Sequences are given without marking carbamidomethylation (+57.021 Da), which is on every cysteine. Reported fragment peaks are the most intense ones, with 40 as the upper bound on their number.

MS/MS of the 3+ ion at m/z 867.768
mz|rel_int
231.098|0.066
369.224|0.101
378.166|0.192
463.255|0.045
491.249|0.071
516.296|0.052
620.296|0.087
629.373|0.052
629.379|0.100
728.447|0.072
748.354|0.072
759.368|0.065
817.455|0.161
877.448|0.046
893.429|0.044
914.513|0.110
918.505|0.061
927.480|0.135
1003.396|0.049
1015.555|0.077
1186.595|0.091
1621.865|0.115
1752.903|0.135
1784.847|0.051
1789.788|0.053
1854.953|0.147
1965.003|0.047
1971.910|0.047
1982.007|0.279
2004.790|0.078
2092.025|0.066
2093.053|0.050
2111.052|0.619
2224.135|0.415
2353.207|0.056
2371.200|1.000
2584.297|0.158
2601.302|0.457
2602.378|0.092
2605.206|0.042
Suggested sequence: TEFLEQTMAEDFKLTPFNQLAK [fairly high, 90%]
Modifications: none; Explained intensity: 74%; Backbone bonds with an ion: 10 of 21; Species: Chryseobacterium nematophagum; Residues whose order the peaks leave open: T1-E2, A9-K13, P16-K22
Annotated peaks: 817.455 y7; 918.505 y8; 516.296 y9^2+; 1621.865 y14; 1752.903 y15; 927.480 y16^2+; 1982.007 y17; 2111.052 y18; 2224.135 y19; 2371.200 y20; 231.098 b2; 378.166 b3; 491.249 b4; 620.296 b5; 748.354 b6; 1784.847 b15; 1965.003 y17-17; 2093.053 y18-18; 2353.207 y20-18; 463.255 a4; 2601.302 precursor

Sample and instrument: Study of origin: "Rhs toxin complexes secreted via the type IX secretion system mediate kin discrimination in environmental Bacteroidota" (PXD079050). Species: Chryseobacterium nematophagum. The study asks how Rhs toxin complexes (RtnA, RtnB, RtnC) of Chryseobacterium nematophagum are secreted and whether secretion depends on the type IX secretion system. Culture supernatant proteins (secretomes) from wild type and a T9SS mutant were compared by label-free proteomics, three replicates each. Conditions of this sample: material: culture supernatant (secreted proteins); time: overnight culture; extract: TCA precipitation. The sample was digested using trypsin. Analysis was carried out on timsTOF HT.